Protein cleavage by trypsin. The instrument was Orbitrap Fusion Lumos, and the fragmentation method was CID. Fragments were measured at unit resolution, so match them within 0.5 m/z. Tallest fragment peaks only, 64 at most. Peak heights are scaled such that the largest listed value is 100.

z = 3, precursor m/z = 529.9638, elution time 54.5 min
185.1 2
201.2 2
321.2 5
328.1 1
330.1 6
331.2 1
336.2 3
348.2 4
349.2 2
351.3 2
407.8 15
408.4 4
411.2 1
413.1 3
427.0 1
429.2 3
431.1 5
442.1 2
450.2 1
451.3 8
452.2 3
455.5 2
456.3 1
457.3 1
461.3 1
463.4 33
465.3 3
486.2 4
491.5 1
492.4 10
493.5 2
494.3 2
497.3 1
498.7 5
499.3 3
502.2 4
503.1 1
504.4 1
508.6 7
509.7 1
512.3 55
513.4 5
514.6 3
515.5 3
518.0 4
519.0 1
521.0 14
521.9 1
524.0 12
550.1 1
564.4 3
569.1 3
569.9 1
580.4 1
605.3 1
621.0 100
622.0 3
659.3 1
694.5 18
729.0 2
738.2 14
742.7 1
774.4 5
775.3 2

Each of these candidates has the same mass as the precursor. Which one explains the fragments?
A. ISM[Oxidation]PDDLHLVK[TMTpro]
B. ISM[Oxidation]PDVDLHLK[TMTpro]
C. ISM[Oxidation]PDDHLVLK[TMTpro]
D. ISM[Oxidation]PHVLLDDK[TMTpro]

Answer: B (ISM[Oxidation]PDVDLHLK[TMTpro]). Match counts for b and y ions: 11 for A, 15 for B, 12 for C and 8 for D.

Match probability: 99%
Peak assignments: 451.3 (y1); 564.4 (y2); 407.8 (y4 2+); 465.3 (y5 2+); 621.0 (y8 2+); 694.5 (y9 2+); 463.4 (y9 3+); 738.2 (y10 2+); 492.4 (y10 3+); 348.2 (b3); 774.4 (b7); 512.3 (b9 2+); 524.0 (precursor-H2O 3+); 452.2 (y1 isotope); 775.3 (b7 isotope)